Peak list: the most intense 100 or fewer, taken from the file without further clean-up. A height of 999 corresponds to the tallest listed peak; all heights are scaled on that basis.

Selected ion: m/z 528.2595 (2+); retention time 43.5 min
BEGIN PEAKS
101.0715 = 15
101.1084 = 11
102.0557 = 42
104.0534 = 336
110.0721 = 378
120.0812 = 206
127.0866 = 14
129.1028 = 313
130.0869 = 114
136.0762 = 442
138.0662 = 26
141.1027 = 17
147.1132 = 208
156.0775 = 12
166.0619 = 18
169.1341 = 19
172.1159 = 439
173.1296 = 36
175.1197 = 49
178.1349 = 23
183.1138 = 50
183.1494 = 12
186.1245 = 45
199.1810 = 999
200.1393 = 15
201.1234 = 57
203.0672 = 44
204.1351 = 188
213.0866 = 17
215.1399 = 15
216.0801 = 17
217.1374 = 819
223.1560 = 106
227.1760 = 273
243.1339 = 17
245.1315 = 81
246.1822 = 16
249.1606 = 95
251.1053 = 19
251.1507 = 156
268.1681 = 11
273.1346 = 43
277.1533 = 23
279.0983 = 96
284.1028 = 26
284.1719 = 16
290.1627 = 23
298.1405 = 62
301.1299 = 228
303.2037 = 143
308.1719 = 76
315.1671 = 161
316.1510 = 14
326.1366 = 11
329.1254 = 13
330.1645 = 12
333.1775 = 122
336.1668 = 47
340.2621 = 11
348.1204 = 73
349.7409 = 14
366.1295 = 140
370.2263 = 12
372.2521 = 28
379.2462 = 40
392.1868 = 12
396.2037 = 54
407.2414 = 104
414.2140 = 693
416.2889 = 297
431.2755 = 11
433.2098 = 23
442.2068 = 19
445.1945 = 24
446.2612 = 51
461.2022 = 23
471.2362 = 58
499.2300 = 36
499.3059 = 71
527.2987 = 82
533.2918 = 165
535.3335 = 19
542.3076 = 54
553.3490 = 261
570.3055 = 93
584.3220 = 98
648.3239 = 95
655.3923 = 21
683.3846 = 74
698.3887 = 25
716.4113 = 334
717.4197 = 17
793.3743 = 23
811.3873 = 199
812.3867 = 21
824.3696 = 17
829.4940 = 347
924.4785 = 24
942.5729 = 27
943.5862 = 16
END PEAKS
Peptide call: MLYDSLEGK
Est. probability: 99%
Mods: none
Molecular formula: C46H74N10O16S
Calculated mass: 1054.5005 Da
Mass error: +3.7 ppm
Intensity explained: 35%
Bonds covered: 8 of 8
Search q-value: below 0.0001
Neutral mass: 1054.504 Da
Order not fixed by the main ion series: none
Labelled peaks:
| m/z | ion |
|---|---|
| 217.14 | a2 |
| 136.08 | imm. Y |
| 104.05 | imm. M |
| 129.10 | y1-H2O |
| 147.11 | y1 |
| 811.39 | y7 |
| 204.14 | y2 |
| 533.29 | y5 |
| 315.17 | y3-H2O |
| 366.13 | YDS internal |
| 333.18 | y3 |
| 130.09 | y1-NH3 |
| 648.32 | y6 |
| 245.13 | b2 |
| 348.12 | YDS-H2O internal |
| 446.26 | y4 |
| 186.12 | y2-H2O |
| 102.06 | imm. E |
| 445.19 | DSLE internal |
| 924.48 | y8 |
| 793.37 | y7-H2O |
| 812.39 | y7 13C |
| 316.15 | y3-NH3 |
| 330.16 | SLE internal |
| 101.11 | imm. K |
Further peaks fit a co-eluting peptide: LIIYHLGVK (2+), giving b2 227.18, y2 246.18, y3 303.20, b3 340.26, y4 416.29, y5 553.35, y6 716.41, y7 829.49

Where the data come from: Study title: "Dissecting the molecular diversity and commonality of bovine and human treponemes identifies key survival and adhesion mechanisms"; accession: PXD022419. Experimental condition: material: cell pellet. Proteolysis was carried out with trypsin. The peptides were measured on Q Exactive.